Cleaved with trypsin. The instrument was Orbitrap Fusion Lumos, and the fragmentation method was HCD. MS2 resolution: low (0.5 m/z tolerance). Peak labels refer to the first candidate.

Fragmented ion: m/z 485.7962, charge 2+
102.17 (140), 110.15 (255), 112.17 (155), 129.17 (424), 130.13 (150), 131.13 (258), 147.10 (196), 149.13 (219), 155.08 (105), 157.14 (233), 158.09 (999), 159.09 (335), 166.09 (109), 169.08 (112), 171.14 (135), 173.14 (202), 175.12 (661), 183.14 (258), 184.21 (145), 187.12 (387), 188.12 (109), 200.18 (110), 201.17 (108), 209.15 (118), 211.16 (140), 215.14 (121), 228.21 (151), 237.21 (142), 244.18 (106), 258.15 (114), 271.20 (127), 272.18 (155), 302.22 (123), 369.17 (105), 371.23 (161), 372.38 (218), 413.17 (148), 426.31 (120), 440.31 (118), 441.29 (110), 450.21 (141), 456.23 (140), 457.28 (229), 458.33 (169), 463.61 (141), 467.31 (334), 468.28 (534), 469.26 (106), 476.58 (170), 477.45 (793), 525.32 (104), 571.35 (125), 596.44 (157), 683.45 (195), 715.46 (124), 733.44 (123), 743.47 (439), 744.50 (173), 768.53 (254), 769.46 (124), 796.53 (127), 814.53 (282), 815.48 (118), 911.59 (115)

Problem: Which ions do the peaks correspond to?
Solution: y1 +R = 175.12, y7 = 743.47, y7(2+) = 372.38, y8 +A = 814.53, b2 +RA = 228.21, b4 +PT = 426.31, b5 +V = 525.32, b6 +A = 596.44, b7 +S = 683.45, b8 +L = 796.53, y1-H2O = 157.14, y1-NH3 = 158.09, y2-NH3 = 271.20, b2-NH3 = 211.16, a1 = 129.17, a2 = 200.18, y7 iso1 = 744.50, y8 iso1 = 815.48

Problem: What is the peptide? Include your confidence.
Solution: RAPTVASLR
Est. probability: 0.99
Other possibilities: n/a

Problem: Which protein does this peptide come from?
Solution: Uncharacterized protein (Tb06.4M18.830, Q584R8), residues 556 to 564.

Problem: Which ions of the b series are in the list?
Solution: b2, b4, b5, b6, b7 and b8.